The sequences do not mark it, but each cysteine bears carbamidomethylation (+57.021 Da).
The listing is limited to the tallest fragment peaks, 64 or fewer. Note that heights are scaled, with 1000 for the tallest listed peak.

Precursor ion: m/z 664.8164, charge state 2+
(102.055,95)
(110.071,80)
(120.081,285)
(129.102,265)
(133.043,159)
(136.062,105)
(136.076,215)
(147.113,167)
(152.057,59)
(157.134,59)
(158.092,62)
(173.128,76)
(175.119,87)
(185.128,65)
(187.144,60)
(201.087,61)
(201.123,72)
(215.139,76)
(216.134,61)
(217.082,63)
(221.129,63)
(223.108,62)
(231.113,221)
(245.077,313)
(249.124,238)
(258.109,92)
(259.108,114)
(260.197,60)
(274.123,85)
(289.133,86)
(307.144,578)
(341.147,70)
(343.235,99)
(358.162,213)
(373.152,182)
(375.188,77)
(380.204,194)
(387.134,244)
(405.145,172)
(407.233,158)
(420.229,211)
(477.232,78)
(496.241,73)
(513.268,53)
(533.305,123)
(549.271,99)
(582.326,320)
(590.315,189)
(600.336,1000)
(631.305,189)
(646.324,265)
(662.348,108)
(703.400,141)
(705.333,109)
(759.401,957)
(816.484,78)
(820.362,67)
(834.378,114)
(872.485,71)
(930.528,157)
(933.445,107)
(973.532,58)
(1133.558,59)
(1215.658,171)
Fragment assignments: y1 +K (147.113), y2 +L (260.197), b2 +[Acetyl]-QS (258.109), b3 +M[Oxidation] (405.145), y1-H2O (129.102), y3-H3PO4 (343.235), y5-H3PO4 (600.336), y5-NH3 2+ (341.147), y8-H3PO4 (973.532), b3-H2O (387.134), imm(E) (102.055)
Rank 1: [Acetyl]-QSM[Oxidation]ILQET[Phospho]LK [99%]
Chemical formula: C53H94N13O22PS
Monoisotopic mass: 1327.6095 Da
Precursor mass error: +6.6 ppm
Bond coverage: 4 of 9
Observed mass: 1327.618 Da
Order taken from the database: Q1-S2, I4-T8

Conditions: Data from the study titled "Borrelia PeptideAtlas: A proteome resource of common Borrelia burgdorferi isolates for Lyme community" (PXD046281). The sample was obtained from Borreliella burgdorferi. Conditions of this sample: run type: fraction series; strain: B31-5A4; extract: total proteome, high pH reversed-phase fractionation; fraction: fraction 2.